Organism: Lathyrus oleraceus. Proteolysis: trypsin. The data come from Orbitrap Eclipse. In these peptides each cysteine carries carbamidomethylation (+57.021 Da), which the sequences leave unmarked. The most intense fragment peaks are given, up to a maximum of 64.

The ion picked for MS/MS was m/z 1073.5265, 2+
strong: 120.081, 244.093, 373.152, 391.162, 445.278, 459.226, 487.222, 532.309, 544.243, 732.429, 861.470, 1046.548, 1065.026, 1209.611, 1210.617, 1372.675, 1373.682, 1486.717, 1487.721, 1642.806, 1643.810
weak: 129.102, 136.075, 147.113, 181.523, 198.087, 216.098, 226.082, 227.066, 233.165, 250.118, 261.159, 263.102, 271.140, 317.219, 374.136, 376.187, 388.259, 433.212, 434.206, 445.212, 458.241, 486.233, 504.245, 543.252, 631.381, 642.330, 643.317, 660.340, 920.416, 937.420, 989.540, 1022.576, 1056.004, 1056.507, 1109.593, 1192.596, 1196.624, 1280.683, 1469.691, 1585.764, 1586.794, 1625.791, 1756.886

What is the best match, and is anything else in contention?
QDFIGVNYYGQETVSGAGLK - confident

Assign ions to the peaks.
F immonium 120.081
y1-18 129.102
Y immonium 136.075
y1 147.113
a2 216.098
b2-18 226.082
b2-17 227.066
internal-FI-28 233.165
b2 244.093
internal-FI 261.159
internal-DF 263.102
internal-GVN 271.140
y3 317.219
b3-18 373.152
b3-17 374.136
internal-DFI 376.187
y4 388.259
b3 391.162
internal-DFIG 433.212
internal-GVNY 434.206
y5 445.278
b4-18 486.233
b4-17 487.222
b4 504.245
y6 532.309
b5-18 543.252
b5-17 544.243
y7 631.381
b6-18 642.330
b6-17 643.317
b6 660.340
y8 732.429
y9 861.470
b8-17 920.416
y11 1046.548
precursor-17^2 1065.026
y12-17 1192.596
y12 1209.611
y12+i 1210.617
y13 1372.675
y13+i 1373.682
y14-17 1469.691
y14 1486.717
y16-17 1625.791
y16 1642.806

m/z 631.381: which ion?
The ion at m/z 631.381 is y7, corresponding to the last 7 residues (VSGAGLK), charge 1+.